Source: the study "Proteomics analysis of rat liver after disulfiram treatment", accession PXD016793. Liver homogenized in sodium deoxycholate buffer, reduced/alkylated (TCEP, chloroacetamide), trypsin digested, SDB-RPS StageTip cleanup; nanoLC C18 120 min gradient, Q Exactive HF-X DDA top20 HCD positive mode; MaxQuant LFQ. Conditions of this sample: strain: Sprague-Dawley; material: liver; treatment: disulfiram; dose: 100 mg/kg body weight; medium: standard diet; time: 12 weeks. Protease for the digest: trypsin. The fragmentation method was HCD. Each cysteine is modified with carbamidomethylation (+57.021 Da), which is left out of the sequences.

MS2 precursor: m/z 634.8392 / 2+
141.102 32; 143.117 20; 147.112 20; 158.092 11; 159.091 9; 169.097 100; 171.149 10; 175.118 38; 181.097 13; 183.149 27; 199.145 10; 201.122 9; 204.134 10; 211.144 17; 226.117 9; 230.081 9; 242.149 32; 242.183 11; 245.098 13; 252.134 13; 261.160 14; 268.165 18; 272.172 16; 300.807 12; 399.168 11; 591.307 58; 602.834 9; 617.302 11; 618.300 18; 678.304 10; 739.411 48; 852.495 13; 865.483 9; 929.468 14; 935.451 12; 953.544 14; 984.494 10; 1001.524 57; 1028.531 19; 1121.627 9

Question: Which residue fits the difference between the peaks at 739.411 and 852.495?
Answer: For a gap of 113.084, the match is leucine or isoleucine (L/I), with residue mass 113.084.

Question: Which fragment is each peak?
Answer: y1 +R = 175.118, y6 = 739.411, y7 +L = 852.495, y8 +T = 953.544, y10 +PA = 1121.627, b2 +M[Oxidation]P = 245.098, y1-NH3 = 158.092, b2-CH4SO = 181.097, b3-CH4SO = 252.134, b4-H2O = 399.168

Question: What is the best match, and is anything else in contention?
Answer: M[Oxidation]PATLPQPELR, near certain

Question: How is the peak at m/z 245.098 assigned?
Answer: m/z 245.098 is identified as b2, representing the first 2 residues (MP), charge 1+.

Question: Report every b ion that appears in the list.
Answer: b2.